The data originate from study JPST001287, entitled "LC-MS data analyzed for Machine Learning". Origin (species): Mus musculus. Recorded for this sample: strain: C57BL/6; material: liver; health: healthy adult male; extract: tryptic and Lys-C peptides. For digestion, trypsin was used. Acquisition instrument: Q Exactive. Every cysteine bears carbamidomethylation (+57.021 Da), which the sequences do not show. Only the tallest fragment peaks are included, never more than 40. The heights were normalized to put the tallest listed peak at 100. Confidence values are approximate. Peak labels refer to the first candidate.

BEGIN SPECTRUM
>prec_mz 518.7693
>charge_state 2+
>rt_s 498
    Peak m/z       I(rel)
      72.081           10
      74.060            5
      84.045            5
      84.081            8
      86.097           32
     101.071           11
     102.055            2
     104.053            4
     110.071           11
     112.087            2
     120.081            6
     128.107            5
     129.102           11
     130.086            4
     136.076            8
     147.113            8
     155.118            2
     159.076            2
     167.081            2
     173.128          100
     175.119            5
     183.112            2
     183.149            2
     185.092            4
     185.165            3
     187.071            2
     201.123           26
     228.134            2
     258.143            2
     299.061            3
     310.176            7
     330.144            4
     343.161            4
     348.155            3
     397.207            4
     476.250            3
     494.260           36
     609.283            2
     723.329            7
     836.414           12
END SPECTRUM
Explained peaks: 147.113 y1+, 310.176 y2+, 397.207 y3+, 494.260 y4+, 609.283 y5+, 723.329 y6+, 836.414 y7+, 201.123 b2+, 129.102 y1-H2O+, 130.086 y1-NH3+, 476.250 y4-H2O+, 183.112 b2-H2O+, 74.060 a1+, 173.128 a2+, 167.081 PS-H2O internal, 185.092 PS internal, 228.134 IN internal, 330.144 PSY-H2O internal, 343.161 IND internal, 348.155 PSY internal, 72.081 immonium V, 84.081 immonium K-NH3, 86.097 immonium L/I, 136.076 immonium Y
Match: TVINDPSYK
Chance of being right: 99%
Mods: none
Calculated mass: 1035.5237 Da
Precursor mass error: +0.4 ppm
Organism: Mus musculus